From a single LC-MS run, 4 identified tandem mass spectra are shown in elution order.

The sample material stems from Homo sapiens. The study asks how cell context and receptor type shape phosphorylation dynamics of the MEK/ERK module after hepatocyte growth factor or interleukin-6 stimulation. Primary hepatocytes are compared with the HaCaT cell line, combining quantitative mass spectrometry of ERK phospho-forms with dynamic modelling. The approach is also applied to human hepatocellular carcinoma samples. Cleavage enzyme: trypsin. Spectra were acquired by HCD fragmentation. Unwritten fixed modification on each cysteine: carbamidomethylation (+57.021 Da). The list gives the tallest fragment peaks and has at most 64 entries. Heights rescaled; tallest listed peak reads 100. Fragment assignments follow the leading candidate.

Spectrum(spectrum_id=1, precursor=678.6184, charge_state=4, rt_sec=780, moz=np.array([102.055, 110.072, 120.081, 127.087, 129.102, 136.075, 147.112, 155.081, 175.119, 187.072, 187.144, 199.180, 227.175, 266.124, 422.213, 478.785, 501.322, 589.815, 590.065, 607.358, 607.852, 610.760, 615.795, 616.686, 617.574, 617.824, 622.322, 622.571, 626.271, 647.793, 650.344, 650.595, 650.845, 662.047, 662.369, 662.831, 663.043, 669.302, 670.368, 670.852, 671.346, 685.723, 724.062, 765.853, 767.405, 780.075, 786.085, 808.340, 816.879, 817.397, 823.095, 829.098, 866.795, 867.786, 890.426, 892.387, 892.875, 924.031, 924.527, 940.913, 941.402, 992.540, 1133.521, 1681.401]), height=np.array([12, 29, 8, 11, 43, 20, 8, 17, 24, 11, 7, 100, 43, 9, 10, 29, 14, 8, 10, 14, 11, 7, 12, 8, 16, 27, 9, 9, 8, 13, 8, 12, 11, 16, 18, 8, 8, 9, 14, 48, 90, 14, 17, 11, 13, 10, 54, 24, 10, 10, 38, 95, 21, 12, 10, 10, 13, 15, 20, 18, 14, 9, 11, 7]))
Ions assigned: y1 175.119, y8++ 478.785, y10++ 607.358, y15++ 924.031, y16+++ 662.047, y17+++ 685.723, y18+++ 724.062, y20+++ 786.085, y20++++ 589.815, y21+++ 829.098, y22+++ 866.795, y22++++ 650.344, b2 227.175, a2 199.180, EG internal 187.072, Imm-E 102.055, Imm-H 110.072, Imm-Y 136.075, y20++++ M+1 590.065, y22++++ M+1 650.595, y22++++ M+2 650.845, y15++ M+1 924.527
Rank 1: LLEGEDAHLTQYKKEPVTTRQVR, probability 90%
PTMs: none; Theoretical neutral mass: 2710.4402 Da; Taxon: Homo sapiens; Order taken from the database: G4-E5, L9-K13, K14-E15, P16-V22

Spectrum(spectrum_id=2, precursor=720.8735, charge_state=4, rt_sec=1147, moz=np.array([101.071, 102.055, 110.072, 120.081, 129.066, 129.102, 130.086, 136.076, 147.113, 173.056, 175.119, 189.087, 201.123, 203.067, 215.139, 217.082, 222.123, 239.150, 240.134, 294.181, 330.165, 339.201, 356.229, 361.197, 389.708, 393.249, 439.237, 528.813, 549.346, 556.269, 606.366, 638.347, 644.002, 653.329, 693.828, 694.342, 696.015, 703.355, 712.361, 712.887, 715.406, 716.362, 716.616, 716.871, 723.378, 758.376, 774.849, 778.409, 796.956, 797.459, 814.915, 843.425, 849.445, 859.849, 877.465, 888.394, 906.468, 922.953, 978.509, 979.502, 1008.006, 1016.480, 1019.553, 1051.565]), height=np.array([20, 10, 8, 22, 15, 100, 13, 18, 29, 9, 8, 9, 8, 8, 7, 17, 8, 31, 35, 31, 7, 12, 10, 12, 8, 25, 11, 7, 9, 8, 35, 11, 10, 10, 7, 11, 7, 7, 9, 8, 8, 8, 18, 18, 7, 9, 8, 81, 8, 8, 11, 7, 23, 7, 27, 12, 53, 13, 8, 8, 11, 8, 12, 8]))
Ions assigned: y1 147.113, y2 294.181, y3 393.249, y6 606.366, y7++ 361.197, y8 778.409, y8++ 389.708, y9 849.445, y10 906.468, y11 1019.553, b3 356.229, y1-H2O 129.102, y1-NH3 130.086, b2-H2O 239.150, b2-NH3 240.134, b2-H2O++ 120.081, b3-NH3 339.201, b6-NH3 638.347, b10-NH3++ 556.269, b12-H2O++ 693.828, b13-NH3++ 758.376, b14-NH3++ 814.915, b16-NH3++ 922.953, b18-NH3++ 1008.006, a1 101.071, precursor-H2O++++ 716.362, precursor-NH3++++ 716.616, GA internal 129.066, GN(+0.98) internal 173.056, SE-CO internal 189.087, IS internal 201.123, SE internal 217.082, ISE internal 330.165, Imm-E 102.055, precursor-NH3++++ M+1 716.871
Rank 1: QKVGELKDDDFEKISELGAGN(+0.98)GGVVFK, probability 90%
PTMs: deamidation on N21; Theoretical neutral mass: 2879.4553 Da; Taxon: Homo sapiens; Order taken from the database: Q1-V3, G4-E16, G22-V24

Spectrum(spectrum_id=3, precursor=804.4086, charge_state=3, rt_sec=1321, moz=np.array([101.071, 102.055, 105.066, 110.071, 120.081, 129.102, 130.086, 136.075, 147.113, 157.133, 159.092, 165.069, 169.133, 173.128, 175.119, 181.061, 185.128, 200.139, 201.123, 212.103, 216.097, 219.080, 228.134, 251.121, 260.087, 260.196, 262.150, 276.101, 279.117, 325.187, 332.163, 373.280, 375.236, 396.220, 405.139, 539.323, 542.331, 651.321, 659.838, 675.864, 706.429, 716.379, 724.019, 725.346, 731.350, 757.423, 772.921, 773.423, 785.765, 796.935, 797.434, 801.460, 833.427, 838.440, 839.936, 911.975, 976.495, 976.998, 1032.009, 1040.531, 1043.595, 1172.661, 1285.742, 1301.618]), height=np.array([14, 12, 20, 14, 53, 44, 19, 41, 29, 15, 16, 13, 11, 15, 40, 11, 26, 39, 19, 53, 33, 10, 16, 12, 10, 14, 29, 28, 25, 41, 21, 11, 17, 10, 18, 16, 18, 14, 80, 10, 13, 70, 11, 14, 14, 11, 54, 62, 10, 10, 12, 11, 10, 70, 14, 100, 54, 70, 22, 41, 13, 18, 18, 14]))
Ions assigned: y1 175.119, y12++ 659.838, y13++ 716.379, y14++ 772.921, y15++ 838.440, y16++ 911.975, y17++ 976.495, y18++ 1040.531, b2 185.128, b3 332.163, y12-NH3++ 651.321, y18-NH3++ 1032.009, a2 157.133, AM(+15.99) internal 219.080, VGA internal 228.134, FM-CO internal 251.121, M(+15.99)Q internal 276.101, FM internal 279.117, PVGA internal 325.187, Imm-Q 101.071, Imm-E 102.055, Imm-F 120.081, y14++ M+1 773.423, y17++ M+1 976.998
Rank 1: LAM(+15.99)QEFMILPVGAANFREAMR, probability 90%
PTMs: oxidation on M3; Theoretical neutral mass: 2410.1960 Da; Taxon: Homo sapiens; Order taken from the database: L1-A2, P10-M20

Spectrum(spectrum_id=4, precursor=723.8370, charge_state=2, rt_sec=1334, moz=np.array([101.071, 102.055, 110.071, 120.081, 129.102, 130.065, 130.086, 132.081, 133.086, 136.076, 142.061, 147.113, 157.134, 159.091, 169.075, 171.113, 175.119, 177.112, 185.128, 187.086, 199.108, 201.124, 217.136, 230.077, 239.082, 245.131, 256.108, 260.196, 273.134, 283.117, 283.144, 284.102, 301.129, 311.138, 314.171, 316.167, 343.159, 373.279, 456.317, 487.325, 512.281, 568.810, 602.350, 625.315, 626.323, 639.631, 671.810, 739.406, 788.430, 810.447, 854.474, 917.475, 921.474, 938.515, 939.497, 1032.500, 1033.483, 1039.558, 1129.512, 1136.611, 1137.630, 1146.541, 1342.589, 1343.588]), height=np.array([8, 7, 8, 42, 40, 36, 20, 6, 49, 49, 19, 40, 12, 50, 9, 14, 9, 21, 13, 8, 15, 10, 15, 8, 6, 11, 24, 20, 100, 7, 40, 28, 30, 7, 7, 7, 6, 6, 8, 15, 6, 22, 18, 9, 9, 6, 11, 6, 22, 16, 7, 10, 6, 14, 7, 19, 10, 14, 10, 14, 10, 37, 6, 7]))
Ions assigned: y1 147.113, y2 260.196, y3 373.279, y4 487.325, y5 602.350, y6 788.430, y7 917.475, y8 1032.500, y9 1146.541, b2 301.129, y1-H2O 129.102, y1-NH3 130.086, y9-NH3 1129.512, b2-H2O 283.117, b2-NH3 284.102, a2 273.134, DNL internal 343.159, Imm-E 102.055, Imm-W 159.091
Rank 1: NWNDEWDNLIK, probability 99%
PTMs: none; Theoretical neutral mass: 1445.6575 Da; Taxon: Homo sapiens; Order taken from the database: N1-W2